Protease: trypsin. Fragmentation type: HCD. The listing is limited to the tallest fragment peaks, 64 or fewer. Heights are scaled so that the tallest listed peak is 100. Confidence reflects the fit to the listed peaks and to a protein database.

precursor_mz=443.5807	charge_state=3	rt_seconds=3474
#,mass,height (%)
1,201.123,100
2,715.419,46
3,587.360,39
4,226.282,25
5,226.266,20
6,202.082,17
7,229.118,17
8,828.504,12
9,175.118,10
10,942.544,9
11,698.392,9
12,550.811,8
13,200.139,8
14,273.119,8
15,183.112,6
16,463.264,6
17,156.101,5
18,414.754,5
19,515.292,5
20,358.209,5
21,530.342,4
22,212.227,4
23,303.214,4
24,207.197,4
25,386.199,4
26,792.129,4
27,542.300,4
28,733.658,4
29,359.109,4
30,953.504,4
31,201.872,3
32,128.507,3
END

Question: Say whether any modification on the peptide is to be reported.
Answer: Nope.

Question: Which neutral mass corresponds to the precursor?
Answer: By the relation M = (m/z − 1.00728) × 3, M is 1327.720 Da.

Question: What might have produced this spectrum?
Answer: DLASNIQGNLKR
How sure: very high, 99%

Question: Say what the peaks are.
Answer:
mz,ion
175.118,y1
200.139,y3-NH3++
201.123,a2
202.082,int SN
229.118,b2
273.119,int ASN
303.214,y2
386.199,int LASN
414.754,y7++
463.264,y8-NH3++
515.292,y9++
530.342,y4
542.300,y10-NH3++
550.811,y10++
587.360,y5
698.392,y6-NH3
715.419,y6
828.504,y7
942.544,y8

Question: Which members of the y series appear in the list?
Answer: y1, y2, y4, y5, y6, y7, y8, y9 and y10.

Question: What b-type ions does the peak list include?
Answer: b2.

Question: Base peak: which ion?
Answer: The ion a2 gives the peak at m/z 201.123; it corresponds to the first 2 residues (DL), charge 1+, minus CO.